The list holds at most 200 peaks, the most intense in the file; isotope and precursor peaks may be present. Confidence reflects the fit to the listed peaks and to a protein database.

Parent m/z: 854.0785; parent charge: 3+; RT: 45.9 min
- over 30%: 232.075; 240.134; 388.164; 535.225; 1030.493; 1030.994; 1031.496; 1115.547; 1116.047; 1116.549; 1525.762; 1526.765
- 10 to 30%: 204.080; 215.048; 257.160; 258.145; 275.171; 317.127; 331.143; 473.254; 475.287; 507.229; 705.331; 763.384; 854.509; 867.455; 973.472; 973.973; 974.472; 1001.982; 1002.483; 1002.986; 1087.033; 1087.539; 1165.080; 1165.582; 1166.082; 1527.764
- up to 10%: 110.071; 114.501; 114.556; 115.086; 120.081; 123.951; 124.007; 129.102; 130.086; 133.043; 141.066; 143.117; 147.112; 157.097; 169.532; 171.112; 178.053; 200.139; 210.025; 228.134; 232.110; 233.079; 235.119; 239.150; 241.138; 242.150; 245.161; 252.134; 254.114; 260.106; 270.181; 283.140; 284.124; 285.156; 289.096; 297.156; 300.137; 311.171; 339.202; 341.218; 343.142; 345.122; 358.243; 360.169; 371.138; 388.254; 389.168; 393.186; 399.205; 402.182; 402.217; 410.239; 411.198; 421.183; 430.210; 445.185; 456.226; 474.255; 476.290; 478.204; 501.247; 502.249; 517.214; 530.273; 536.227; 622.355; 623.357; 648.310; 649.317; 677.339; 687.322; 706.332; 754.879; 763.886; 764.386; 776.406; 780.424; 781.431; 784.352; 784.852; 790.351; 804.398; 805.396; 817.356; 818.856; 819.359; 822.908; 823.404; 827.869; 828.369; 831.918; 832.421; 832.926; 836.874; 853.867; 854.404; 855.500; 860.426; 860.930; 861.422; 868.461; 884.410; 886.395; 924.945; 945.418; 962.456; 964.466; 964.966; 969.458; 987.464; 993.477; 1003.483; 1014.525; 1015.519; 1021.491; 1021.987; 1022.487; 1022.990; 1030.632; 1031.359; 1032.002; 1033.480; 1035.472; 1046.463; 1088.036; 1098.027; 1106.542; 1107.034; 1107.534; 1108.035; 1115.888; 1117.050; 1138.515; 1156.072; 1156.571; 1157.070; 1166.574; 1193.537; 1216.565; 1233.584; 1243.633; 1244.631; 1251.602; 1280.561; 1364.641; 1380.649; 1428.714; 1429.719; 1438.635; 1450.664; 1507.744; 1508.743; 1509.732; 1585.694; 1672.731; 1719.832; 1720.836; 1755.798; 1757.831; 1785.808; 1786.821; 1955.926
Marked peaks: immonium H at 110.071; immonium F at 120.081; y1-H2O at 129.102; y1-NH3 at 130.086; immonium C(cam) at 133.043; int. GI-CO at 143.117; y1 at 147.112; int. VG at 157.097; int. GI at 171.112; a2 at 204.080; int. GIG at 228.134; b2 at 232.075; int. C[Carbamidomethyl]V-CO at 232.110; b2 isotope at 233.079; int. HP at 235.119; int. IQ at 242.150; y2-H2O at 257.160; y2-NH3 at 258.145; int. C[Carbamidomethyl]V at 260.106; int. VGI at 270.181; y2 at 275.171; int. PGQ at 283.140; int. GPE at 284.124; int. GIGG at 285.156; int. C[Carbamidomethyl]VG at 317.127; b3 at 331.143; a4 at 360.169; b4 at 388.164; y3 at 388.254; b4 isotope at 389.168; int. PGQQ at 411.198; int. PEGH at 421.183; int. C[Carbamidomethyl]VGI at 430.210; a5 at 473.254; a5 isotope at 474.255; y4 at 475.287; y4 isotope at 476.290; b5 at 501.247; b5 isotope at 502.249; y5 at 622.355; y5 isotope at 623.357; y12-H2O++ at 677.339; y14-NH3++ at 754.879; y14++ at 763.384; y14++ isotope at 763.886; y14++ 2nd isotope at 764.386; y7 at 780.424; y7 isotope at 781.431; y15-H2O++ at 822.908; y15-H2O++ isotope at 823.404; y15++ at 831.918; y15++ isotope at 832.421; y15++ 2nd isotope at 832.926; y16++ at 860.426; y16++ isotope at 860.930; y8 at 867.455; y8 isotope at 868.461; y17++ at 924.945; y18-H2O++ at 964.466; y18-H2O++ isotope at 964.966; y18++ at 973.472; y18++ isotope at 973.973; y18++ 2nd isotope at 974.472; y19-NH3++ at 993.477; y19++ at 1001.982; y19++ isotope at 1002.483; y19++ 2nd isotope at 1002.986; y19++ 3rd isotope at 1003.483; y9 at 1014.525; y20-H2O++ at 1021.491; y20-H2O++ isotope at 1021.987; y20-H2O++ 2nd isotope at 1022.487; y20-H2O++ 3rd isotope at 1022.990; y20++ at 1030.493; y20++ isotope at 1030.994; y20++ 2nd isotope at 1031.496; y20++ 3rd isotope at 1032.002; b11 at 1035.472; y21++ at 1087.033; y21++ isotope at 1087.539; y21++ 2nd isotope at 1088.036; y22-H2O++ at 1106.542; y22-H2O++ isotope at 1107.034; y22-H2O++ 2nd isotope at 1107.534; y22-H2O++ 3rd isotope at 1108.035; y22++ at 1115.547; y22++ isotope at 1116.047; y22++ 2nd isotope at 1116.549; y22++ 3rd isotope at 1117.050; y23-H2O++ at 1156.072; y23-H2O++ isotope at 1156.571; y23-H2O++ 2nd isotope at 1157.070; y23++ at 1165.080; y23++ isotope at 1165.582; y23++ 2nd isotope at 1166.082; y23++ 3rd isotope at 1166.574; y11 at 1243.633; y11 isotope at 1244.631; y13 at 1428.714; y13 isotope at 1429.719; y14-H2O at 1507.744; y14-NH3 at 1508.743; y14 at 1525.762; y14 isotope at 1526.765; y14 2nd isotope at 1527.764; y16 at 1719.832; y16 isotope at 1720.836
Interpretation: AC[Carbamidomethyl]VGIGGPEGHPGQQTFSGTFSIQK, almost certain, 99%
Formula: C111H170N32O36S | Calculated monoisotopic mass: 2559.2176 Da | Mass error: -1.5 ppm | Explained intensity: 75% | Measured neutral mass: 2559.214 Da | Order taken from the database: A1-C2, G13-Q14, Q15-T16, G19-T20

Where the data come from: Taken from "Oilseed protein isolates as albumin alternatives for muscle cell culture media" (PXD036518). The sample: organism: Glycine max; material: soybean protein isolate; extract: alkaline extraction, acid precipitation, soluble at pH 7.2, ultrafiltration 3 kDa. The enzyme used for digestion was trypsin. Instrument and fragmentation method: Orbitrap Exploris 480, HCD.